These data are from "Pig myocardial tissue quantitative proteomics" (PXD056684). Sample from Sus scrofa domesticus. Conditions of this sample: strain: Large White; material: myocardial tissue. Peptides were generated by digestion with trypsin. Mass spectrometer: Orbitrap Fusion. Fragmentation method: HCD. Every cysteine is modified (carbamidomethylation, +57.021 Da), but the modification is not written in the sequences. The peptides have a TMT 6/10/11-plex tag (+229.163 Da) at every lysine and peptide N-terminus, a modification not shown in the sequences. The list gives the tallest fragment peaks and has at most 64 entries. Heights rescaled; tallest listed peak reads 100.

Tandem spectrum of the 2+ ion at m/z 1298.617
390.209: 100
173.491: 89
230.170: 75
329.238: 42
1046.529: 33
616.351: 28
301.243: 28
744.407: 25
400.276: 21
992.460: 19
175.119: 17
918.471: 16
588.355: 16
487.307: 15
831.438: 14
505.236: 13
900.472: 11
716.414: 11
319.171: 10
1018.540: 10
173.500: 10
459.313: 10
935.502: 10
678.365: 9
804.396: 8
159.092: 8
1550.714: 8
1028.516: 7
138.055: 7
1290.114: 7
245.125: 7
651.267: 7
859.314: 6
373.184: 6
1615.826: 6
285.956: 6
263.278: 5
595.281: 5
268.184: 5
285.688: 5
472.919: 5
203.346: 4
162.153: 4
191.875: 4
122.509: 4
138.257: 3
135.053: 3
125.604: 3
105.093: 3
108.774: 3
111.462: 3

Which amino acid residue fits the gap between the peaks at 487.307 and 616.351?
The gap amounts to 129.044; the matching residue is glutamate (E) at residue mass 129.043.

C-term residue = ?
R = arginine.

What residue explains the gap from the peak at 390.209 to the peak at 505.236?
The gap equals 115.027 and corresponds to aspartate (D), which has a residue mass of 115.027.

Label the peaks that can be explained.
y1: 175.119
y3: 319.171
y4: 390.209
y5: 505.236
y7: 804.396
y9: 992.460
y14: 1550.714
b1: 329.238
b2: 400.276
b3: 487.307
b4: 616.351
b5: 744.407
b6: 831.438
b7: 918.471
b8: 1046.529
y2-NH3: 245.125
y4-NH3: 373.184
b8-H2O: 1028.516
a1: 301.243
a3: 459.313
a4: 588.355
a5: 716.414
a8: 1018.540
precursor-NH3^2: 1290.114
immonium W: 159.092
intact tag: 230.170

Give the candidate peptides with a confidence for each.
VASEQSSQPTCTVGMWIDAGSR
Probability correct: 0.99
Other candidates: none found

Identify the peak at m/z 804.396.
m/z 804.396 is y7: the last 7 residues (WIDAGSR), charge 1+.

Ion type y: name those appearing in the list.
y1, y3, y4, y5, y7, y9 and y14.

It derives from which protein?
Cytochrome b-c1 complex subunit 1, mitochondrial (UQCRC1, A0A8D1YHY6), residues 60 to 81.

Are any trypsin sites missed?
The peptide contains none.